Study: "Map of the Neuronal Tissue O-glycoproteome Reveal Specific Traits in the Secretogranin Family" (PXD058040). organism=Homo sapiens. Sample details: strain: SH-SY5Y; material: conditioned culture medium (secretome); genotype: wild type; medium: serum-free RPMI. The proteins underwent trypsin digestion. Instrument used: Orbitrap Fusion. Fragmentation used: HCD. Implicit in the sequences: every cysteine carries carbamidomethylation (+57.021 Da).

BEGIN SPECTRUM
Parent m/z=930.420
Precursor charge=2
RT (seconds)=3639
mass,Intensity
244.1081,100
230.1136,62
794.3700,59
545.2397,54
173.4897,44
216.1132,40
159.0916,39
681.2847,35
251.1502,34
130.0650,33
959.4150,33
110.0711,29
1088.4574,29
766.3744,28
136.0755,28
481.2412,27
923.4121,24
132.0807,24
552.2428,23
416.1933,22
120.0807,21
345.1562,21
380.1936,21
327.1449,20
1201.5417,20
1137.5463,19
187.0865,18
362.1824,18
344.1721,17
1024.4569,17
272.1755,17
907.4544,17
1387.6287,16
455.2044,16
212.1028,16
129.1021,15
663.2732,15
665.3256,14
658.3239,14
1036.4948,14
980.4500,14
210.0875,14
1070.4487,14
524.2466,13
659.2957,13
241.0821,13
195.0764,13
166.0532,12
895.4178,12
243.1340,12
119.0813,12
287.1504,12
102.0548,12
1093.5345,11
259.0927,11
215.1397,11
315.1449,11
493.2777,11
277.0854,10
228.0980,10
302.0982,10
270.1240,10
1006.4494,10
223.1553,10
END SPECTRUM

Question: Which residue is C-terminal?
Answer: That is methionine (M).

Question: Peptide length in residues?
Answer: 15 residues in total.

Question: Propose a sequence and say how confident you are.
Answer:
* GWTQWIEGDELHLEM[+15.9949]	0.99

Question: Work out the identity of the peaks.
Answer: 102.0548: E immonium, 110.0711: H immonium, 159.0916: W immonium, 166.0532: y1, 216.1132: a2, 244.1081: b2, 277.0854: y2-H2O, 302.0982: EGD internal, 327.1449: b3-H2O, 345.1562: b3, 362.1824: ELH-H2O internal, 380.1936: ELH internal, 416.1933: WTQ internal, 455.2044: b4-H2O, 481.2412: y4-CH4SO, 493.2777: ELHL internal, 545.2397: y4, 658.3239: y5, 659.2957: b5, 895.4178: y8-CH4SO, 959.4150: y8, 1024.4569: y9-CH4SO, 1070.4487: y9-H2O, 1088.4574: y9, 1137.5463: y10-CH4SO, 1201.5417: y10, 1387.6287: y11

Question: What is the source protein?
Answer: Retinol-binding protein 1 (RBP1, P09455), residues 106 to 120.